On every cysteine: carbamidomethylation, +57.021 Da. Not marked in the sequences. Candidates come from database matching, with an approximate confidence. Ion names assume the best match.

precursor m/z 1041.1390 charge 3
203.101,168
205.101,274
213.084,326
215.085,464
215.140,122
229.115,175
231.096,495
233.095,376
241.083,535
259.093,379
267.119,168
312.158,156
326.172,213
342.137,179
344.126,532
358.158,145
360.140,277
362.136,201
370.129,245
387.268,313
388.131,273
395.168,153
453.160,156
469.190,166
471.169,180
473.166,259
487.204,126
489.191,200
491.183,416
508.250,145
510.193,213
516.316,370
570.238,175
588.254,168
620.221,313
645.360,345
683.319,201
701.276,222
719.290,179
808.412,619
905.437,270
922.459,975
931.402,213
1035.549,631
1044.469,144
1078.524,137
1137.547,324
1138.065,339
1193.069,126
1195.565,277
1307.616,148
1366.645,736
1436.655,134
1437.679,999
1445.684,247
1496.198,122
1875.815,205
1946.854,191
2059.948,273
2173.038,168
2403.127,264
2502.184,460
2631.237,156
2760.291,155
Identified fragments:
mz,ion
387.268,y3 +LVR
516.316,y4 +E
645.360,y5 +E
808.412,y6 +Y
922.459,y7 +N
1035.549,y8 +I
1195.565,y9 +C
1366.645,y11 +NG
1437.679,y12 +A
1875.815,y16
1946.854,y17 +A
2059.948,y18 +L
2173.038,y19 +L
1137.547,y20 2+ +T
2403.127,y21 +E
2502.184,y22 +V
2631.237,y23 +E
2760.291,y24 +E
233.095,b2 +MT
362.136,b3 +E
491.183,b4 +E
620.221,b5 +E
719.290,b6 +V
905.437,y7-NH3
1078.524,y19-NH3 2+
1193.069,y21-H2O 2+
1307.616,y23-NH3 2+
1436.655,y25-NH3 2+
215.085,b2-H2O
344.126,b3-H2O
473.166,b4-H2O
701.276,b6-H2O
1044.469,b9-H2O
205.101,a2
203.101,internal TE-CO
215.140,internal TL
231.096,internal TE
241.083,internal EE-H2O
259.093,internal EE
358.158,internal EEV
360.140,internal TEE
395.168,internal AGHE
487.204,internal EEEV
Possible identities:
* MTEEEVETLLAGHEDANGCINYEELVR (prob. 0.99)
Calculated monoisotopic mass: 3120.4016 Da | Matched intensity: 77% | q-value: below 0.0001 | Neutral mass: 3120.395 Da | Order not fixed by the main ion series: M1-T2, G12-D15, N17-G18, L25-R27

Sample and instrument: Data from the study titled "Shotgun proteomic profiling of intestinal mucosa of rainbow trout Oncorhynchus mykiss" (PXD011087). The specimen is from Oncorhynchus mykiss. The sample: material: posterior intestinal mucosa; treatment: mock exposure (sterile tryptic soya broth); time: 3 days post exposure; extract: FASP tryptic digest. The digestion used trypsin. Mass spectrometer used: TripleTOF 5600.